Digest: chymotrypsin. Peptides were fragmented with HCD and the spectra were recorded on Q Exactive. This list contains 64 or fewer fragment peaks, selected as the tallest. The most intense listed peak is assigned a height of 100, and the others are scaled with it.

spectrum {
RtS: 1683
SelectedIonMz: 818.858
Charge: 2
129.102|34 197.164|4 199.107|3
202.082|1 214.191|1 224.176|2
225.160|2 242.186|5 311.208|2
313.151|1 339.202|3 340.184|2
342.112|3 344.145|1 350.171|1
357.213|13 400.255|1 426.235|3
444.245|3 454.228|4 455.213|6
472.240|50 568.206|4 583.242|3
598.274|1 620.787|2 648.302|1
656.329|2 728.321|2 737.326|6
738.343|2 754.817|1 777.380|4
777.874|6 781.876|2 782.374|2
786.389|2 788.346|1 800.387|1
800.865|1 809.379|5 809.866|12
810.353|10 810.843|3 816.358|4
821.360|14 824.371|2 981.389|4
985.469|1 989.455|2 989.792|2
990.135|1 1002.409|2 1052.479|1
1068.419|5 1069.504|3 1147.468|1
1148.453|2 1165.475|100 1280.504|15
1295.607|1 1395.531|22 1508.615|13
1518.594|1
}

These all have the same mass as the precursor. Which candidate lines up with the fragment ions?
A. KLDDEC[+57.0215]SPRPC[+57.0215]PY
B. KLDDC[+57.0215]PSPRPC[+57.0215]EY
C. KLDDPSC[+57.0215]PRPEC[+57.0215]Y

Candidate C, KLDDPSC[+57.0215]PRPEC[+57.0215]Y. The matched b and y ions number 10 for A, 14 for B and 20 for C.

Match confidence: very high
Identified fragments: 214.191: a2, 224.176: b2-H2O, 225.160: b2-NH3, 242.186: b2, 339.202: b3-H2O, 340.184: b3-NH3, 342.112: y2, 344.145: LDD internal, 357.213: b3, 444.245: a4, 454.228: b4-H2O, 455.213: b4-NH3, 472.240: b4, 568.206: y4, 583.242: y9^2, 598.274: PSC[+57.0215]PR internal, 648.302: b11^2, 656.329: b6, 728.321: b12^2, 754.817: y12^2, 816.358: b7, 821.360: y6, 981.389: y7, 1052.479: b9-NH3, 1068.419: y8, 1069.504: b9, 1147.468: y9-H2O, 1148.453: y9-NH3, 1165.475: y9, 1280.504: y10, 1295.607: b11, 1395.531: y11, 1508.615: y12